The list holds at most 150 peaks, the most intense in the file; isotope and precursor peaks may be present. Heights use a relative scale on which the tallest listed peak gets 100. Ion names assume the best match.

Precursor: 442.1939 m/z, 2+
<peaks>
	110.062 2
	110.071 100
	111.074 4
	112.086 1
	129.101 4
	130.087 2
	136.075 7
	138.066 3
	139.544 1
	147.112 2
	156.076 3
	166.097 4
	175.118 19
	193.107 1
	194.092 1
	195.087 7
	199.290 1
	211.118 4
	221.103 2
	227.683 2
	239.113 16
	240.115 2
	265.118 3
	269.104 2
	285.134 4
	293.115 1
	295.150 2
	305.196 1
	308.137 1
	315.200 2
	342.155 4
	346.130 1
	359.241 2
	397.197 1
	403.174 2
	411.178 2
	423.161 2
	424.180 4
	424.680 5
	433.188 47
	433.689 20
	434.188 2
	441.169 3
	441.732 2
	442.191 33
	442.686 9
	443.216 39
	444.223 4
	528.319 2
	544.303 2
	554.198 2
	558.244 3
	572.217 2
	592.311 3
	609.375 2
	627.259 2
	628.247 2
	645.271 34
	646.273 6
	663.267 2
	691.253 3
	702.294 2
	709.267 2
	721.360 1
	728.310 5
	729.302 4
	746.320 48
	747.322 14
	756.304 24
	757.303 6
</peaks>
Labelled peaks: y1 +R 175.118, y4 +DMH 558.244, y5 +S 645.271, y6 +T 746.320, b2 +HT 239.113, b5 +SDM 572.217, b6 +H 709.267, y2-NH3 295.150, y5-H2O 627.259, y5-NH3 628.247, y6-H2O 728.310, y6-NH3 729.302, b2-H2O 221.103, b3-H2O 308.137, b4-H2O 423.161, b5-H2O 554.198, b6-H2O 691.253, b6-H2O 2+ 346.130, a2 211.118, parent-H2O 2+ 433.188, parent 2+ 442.191, int. MH 269.104, H immonium 110.071, R-NH3 immonium 112.086, H immonium iso1 111.074, b2 iso1 240.115, parent-H2O 2+ iso1 433.689, parent-H2O 2+ iso2 434.188, y5 iso1 646.273, y6 iso1 747.322
Putative IDs:
1. HTSDMHR (confidence 98%)
Modifications: none
Elemental formula: C34H54N14O12S
Precursor mass error: -3.8 ppm
Explained intensity: 69%
Bond coverage: 5 of 6
From protein: Adenylyl cyclase-associated protein 1 (CAP1, Q01518)
Protein positions: 23-29
Cleavage: one end was not made by the enzyme
Residues whose order the peaks leave open: D4-M5

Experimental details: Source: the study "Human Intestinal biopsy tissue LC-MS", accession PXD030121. The sample material stems from Homo sapiens. Biopsy ground in liquid nitrogen, TCA/acetone precipitation, urea solubilisation, reduction/alkylation, trypsin digestion; EASY-nLC 1200 nanoflow LC, Orbitrap Exploris 480, label-free. Sample conditions: material: colon biopsy tissue; clinical group: severe ulcerative colitis; treatment: none (no infliximab history). Enzymatic digestion was performed using trypsin. Instrument used: Orbitrap Exploris 480. Fragmentation used: HCD.